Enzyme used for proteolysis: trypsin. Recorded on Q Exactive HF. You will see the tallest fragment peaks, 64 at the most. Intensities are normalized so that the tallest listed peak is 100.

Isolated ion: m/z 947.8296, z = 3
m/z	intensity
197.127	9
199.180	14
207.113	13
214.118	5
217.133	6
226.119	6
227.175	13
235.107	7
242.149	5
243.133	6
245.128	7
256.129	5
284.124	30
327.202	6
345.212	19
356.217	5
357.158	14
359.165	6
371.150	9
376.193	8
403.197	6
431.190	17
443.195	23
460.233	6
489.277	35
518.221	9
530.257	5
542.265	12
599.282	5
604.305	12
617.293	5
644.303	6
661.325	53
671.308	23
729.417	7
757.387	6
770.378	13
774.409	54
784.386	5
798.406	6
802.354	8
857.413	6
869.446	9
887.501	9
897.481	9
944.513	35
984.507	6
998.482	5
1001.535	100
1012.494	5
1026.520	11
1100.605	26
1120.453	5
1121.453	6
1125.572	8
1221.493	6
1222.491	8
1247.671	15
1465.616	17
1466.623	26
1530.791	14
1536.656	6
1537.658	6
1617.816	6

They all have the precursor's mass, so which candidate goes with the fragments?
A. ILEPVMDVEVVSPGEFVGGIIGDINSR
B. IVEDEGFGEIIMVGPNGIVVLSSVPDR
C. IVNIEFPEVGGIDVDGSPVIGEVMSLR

A
Ion types: b and y; matched: 17 for A, 0 for B and 2 for C.

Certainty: 0.99
Matched peaks:
* 197.127 = internal PV
* 199.180 = a2
* 214.118 = internal VGG
* 227.175 = b2
* 243.133 = internal LE
* 284.124 = internal PGE
* 327.202 = internal VGGI
* 356.217 = b3
* 359.165 = y3-NH3
* 376.193 = y3
* 431.190 = internal PGEF
* 443.195 = internal PVMD
* 489.277 = y4
* 530.257 = internal PGEFV
* 542.265 = internal PVMDV
* 604.305 = y5
* 644.303 = y6-NH3
* 661.325 = y6
* 671.308 = internal PVMDVE
* 757.387 = y7-NH3
* 774.409 = y7
* 798.406 = b7
* 887.501 = y8
* 897.481 = b8
* 944.513 = y9
* 984.507 = y10-NH3
* 1001.535 = y10
* 1026.520 = b9
* 1100.605 = y11
* 1247.671 = y12
* 1530.791 = y15
* 1617.816 = y16